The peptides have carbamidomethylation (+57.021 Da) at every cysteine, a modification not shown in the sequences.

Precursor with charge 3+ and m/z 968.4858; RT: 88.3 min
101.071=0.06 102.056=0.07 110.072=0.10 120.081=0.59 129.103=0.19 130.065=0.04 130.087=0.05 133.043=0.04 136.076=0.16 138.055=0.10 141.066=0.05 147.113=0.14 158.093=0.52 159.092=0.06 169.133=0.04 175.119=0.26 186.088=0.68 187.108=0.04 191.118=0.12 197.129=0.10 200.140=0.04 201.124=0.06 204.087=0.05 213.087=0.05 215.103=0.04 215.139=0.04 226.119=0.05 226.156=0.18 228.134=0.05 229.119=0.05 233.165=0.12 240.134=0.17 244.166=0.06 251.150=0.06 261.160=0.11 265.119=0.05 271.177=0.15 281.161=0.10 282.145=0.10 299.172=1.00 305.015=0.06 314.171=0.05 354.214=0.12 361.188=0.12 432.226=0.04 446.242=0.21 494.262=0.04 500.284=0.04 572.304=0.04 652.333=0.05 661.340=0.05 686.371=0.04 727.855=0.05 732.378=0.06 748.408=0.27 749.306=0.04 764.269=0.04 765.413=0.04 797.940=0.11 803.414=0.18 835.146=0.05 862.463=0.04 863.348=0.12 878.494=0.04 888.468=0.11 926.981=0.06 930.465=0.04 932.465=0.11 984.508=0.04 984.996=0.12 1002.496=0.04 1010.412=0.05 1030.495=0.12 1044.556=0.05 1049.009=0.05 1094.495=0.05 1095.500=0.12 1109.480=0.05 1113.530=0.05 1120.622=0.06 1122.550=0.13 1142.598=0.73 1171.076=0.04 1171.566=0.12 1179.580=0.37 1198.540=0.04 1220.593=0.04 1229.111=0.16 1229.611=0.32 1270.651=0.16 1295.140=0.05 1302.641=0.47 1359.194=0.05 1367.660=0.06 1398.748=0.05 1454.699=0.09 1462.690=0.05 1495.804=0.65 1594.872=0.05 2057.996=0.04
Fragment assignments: immonium Q at 101.071 | immonium E at 102.056 | immonium F at 120.081 | a2 at 158.093 | immonium W at 159.092 | internal VP-CO at 169.133 | y1 at 175.119 | b2 at 186.088 | internal VP at 197.129 | internal EV-CO at 201.124 | internal QP at 226.119 | internal PK at 226.156 | internal EV at 229.119 | internal IF-CO at 233.165 | internal IF at 261.160 | a3 at 271.177 | b3-H2O at 281.161 | b3-NH3 at 282.145 | b3 at 299.172 | internal LEA at 314.171 | internal PKQ at 354.214 | internal FVN at 361.188 | b4 at 446.242 | y4-H2O at 572.304 | y5 at 661.340 | y6 at 732.378 | y13++ at 748.408 | y14++ at 797.940 | y7 at 803.414 | y15++ at 862.463 | y16++ at 926.981 | y8 at 932.465 | y17++ at 984.508 | y18++ at 1049.009 | y19-H2O++ at 1113.530 | y19++ at 1122.550 | y10 at 1142.598 | y20-NH3++ at 1171.076 | y20++ at 1179.580 | y21-NH3++ at 1220.593 | y21++ at 1229.111 | y21++ iso1 at 1229.611 | y11 at 1270.651 | y22++ at 1302.641 | y23++ at 1359.194 | y12 at 1398.748 | y13 at 1495.804 | y14 at 1594.872
Top candidate: NAIFVNFEDEEVPKQPLEAAAQTWR as its M+1 isotope (90%)
PTMs: none
Formula: C131H196N34O41
Intensity explained: 72%
Protein match: General transcription factor 3C polypeptide 5 (GTF3C5, Q9Y5Q8)
Taxon: Homo sapiens
Observed mass: 2902.436 Da (M+1 peak)

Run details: The sample analysed here came from Homo sapiens. Sample conditions: material: kidney tissue; method: LC-MS/MS, Q Exactive HF. Peptides were fragmented with HCD.